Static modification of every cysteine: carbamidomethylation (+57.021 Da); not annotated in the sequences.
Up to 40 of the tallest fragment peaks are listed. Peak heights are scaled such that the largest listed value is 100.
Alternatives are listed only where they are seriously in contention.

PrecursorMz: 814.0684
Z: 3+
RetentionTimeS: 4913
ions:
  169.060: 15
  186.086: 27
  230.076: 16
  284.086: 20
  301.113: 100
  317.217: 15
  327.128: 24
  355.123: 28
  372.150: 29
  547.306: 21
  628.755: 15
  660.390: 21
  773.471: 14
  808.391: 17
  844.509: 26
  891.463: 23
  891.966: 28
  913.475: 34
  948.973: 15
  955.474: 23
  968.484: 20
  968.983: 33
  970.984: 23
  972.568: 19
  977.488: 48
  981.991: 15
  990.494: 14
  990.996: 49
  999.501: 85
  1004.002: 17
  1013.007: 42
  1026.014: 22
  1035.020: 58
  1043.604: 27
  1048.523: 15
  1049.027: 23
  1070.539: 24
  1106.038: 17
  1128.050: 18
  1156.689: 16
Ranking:
* ANDAAGDGTTTATVLAQAIITEGLK, carrying a potassium ion in place of a proton (+37.956 Da) at an undetermined site [highly likely]
Labelled peaks: y3 +GLK (317.217) | y5 +TE (547.306) | y6 +I (660.390) | y7 +I (773.471) | y8 +A (844.509) | y9 +Q (972.568) | y10 +A (1043.604) | y11 +L (1156.689) | y20²⁺ (999.501) | y21²⁺ +A (1035.020) | y22²⁺ +A (1070.539) | y23²⁺ +D (1128.050) | b2 +AN (186.086) | b3 +D (301.113) | b4 +A (372.150) | y20-H2O²⁺ (990.494) | y20-NH3²⁺ (990.996) | y21-H2O²⁺ (1026.014) | b2-NH3 (169.060) | b3-NH3 (284.086) | b4-NH3 (355.123) | precursor-NH3³⁺ (808.391) | int ND (230.076)

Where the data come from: Cleaved with trypsin. Data were collected with HCD fragmentation on Orbitrap Fusion Lumos.